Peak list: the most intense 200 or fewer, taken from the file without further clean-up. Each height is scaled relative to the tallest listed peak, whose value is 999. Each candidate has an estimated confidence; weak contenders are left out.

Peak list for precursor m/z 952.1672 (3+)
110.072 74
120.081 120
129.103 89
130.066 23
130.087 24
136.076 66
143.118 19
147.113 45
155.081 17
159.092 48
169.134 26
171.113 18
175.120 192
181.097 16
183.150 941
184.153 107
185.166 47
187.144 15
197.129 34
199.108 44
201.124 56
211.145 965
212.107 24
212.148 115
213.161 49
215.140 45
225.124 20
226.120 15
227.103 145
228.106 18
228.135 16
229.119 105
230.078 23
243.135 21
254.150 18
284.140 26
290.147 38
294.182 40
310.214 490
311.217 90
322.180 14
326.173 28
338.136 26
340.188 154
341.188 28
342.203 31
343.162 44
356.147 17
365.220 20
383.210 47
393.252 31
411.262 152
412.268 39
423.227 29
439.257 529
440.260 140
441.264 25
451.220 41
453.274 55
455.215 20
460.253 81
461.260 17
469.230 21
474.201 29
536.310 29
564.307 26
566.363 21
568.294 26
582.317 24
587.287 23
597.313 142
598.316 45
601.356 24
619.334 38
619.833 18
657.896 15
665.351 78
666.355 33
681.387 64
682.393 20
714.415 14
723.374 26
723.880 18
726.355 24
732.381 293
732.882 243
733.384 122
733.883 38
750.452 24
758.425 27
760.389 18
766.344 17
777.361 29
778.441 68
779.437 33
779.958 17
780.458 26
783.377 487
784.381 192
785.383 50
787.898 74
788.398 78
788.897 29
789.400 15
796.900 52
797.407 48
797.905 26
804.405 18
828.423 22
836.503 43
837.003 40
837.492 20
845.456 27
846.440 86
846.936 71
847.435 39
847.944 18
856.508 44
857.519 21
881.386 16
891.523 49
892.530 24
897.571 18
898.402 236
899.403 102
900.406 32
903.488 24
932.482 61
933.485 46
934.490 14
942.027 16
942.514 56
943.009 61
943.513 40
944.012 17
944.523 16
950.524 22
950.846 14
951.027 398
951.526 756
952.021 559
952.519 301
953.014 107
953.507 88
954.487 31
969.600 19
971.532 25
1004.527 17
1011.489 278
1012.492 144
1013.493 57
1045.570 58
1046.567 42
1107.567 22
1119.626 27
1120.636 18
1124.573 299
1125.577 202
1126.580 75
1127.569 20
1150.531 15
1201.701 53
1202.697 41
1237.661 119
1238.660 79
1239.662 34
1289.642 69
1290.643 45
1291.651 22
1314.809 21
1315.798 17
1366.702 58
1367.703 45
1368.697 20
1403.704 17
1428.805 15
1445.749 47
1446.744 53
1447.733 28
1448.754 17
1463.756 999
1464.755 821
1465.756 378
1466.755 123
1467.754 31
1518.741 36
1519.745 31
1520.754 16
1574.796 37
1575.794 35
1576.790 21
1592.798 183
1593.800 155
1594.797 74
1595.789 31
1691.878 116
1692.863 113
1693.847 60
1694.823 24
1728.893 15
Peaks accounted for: 1463.76: y13, 1464.76: y13 isotope, 439.26: int PIVE, 310.21: int LVP, 783.38: y7, 1465.76: y13 2nd isotope, 1124.57: y10, 732.38: y13^2+, 1011.49: y9, 732.88: y13^2+ isotope, 898.40: y8, 1125.58: y10 isotope, 175.12: y1, 784.38: y7 isotope, 1592.80: y14, 1593.80: y14 isotope, 340.19: int PEI, 1012.49: y9 isotope, 440.26: int PIVE isotope, 1466.76: y13 3rd isotope, 733.38: y13^2+ 2nd isotope, 1237.66: y11, 1691.88: y15, 899.40: y8 isotope, 311.22: int LVP isotope, 846.44: y15^2+, 1238.66: y11 isotope, 788.40: y14-H2O^2+ isotope, 665.35: int PIVEPE, 1126.58: y10 2nd isotope, 110.07: immonium H, 1594.80: y14 2nd isotope, 787.90: y14-H2O^2+, 846.94: y15^2+ isotope, 681.39: int PEILLD, 1366.70: y12, 1013.49: y9 2nd isotope, 453.27: int PEIL, 1446.74: y13-H2O isotope, 796.90: y14^2+, 785.38: y7 2nd isotope, 797.41: y14^2+ isotope, 1445.75: y13-H2O, 1367.70: y12 isotope, 847.44: y15^2+ 2nd isotope, 619.33: y11^2+, 733.88: y13^2+ 3rd isotope, 1574.80: y14-H2O, 1575.79: y14-H2O isotope, 1239.66: y11 2nd isotope, 666.36: int PIVEPE isotope, 900.41: y8 2nd isotope, 1595.79: y14 3rd isotope, 342.20: int IVE, 536.31: int PIVEP, 788.90: y14-H2O^2+ 2nd isotope, 326.17: int VEP, 341.19: int PEI isotope, 338.14: int EPE-H2O, 723.37: y13-H2O^2+, 797.91: y14^2+ 2nd isotope, 441.26: int PIVE 2nd isotope, 726.36: y6, 469.23: int EPEI, 1576.79: y14-H2O 2nd isotope, 455.22: int VEPE, 682.39: int PEILLD isotope, 1368.70: y12 2nd isotope, 847.94: y15^2+ 3rd isotope, 619.83: y11^2+ isotope, 723.88: y13-H2O^2+ isotope, 356.15: int EPE, 766.34: y7-NH3, 881.39: y8-NH3, 789.40: y14-H2O^2+ 3rd isotope, 322.18: int PEI-H2O
Rank 1: AAIAQDNGLVPIVEPEILLDGDHGIER, probability 90%
Molecular formula: C125H204N34O42
Precursor mass error: -2.6 ppm
Intensity explained: 52%
Bonds covered: 11 of 26
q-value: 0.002
Cleavage: one end was not made by the enzyme

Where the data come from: Proteins were proteolysed with trypsin. Fragmentation | HCD.